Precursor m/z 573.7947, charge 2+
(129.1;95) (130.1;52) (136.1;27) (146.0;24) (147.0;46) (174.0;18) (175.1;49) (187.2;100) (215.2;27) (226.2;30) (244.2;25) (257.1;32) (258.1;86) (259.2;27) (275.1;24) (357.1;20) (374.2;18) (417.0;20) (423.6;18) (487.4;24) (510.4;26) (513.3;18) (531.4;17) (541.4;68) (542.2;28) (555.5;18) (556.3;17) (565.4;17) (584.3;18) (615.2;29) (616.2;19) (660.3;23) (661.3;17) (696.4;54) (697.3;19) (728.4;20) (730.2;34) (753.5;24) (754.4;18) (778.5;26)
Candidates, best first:
  [Acetyl]-MDKNELVQK, probability 0.95
Modified residues: acetylation on the N-terminus
Chemical formula: C48H83N13O17S
Intensity explained: 31%
Species: Mus musculus
Neutral mass: 1145.575 Da
Stretches of unproven order: D2-K3, N4-E5
Fragment assignments:
- y1-18, 129.1
- a1, 146.0
- y1, 147.0
- b1, 174.0
- y4^2, 244.2
- y2-18, 257.1
- y2, 275.1
- y3, 374.2
- b3, 417.0
- y4 or y8^2, 487.4
- b4-18, 513.3
- b5, 660.3
- y6, 730.2

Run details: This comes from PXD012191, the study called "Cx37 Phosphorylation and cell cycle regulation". The analysed material came from Mus musculus. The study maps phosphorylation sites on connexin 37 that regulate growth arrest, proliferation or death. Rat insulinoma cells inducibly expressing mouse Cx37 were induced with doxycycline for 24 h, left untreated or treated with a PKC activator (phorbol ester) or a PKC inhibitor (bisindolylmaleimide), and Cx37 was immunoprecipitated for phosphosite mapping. Cx37 immunoprecipitated (anti-V5 or anti-Cx37), SDS-PAGE, Coomassie band excised, in-gel trypsin digestion, C18 desalting; nanoLC on 50 cm EASY-Spray C18, positive ESI, Orbitrap Fusion Lumos MS/MS. The instrument in this experiment was Orbitrap Fusion Lumos. Fragment tolerance: 0.5 m/z.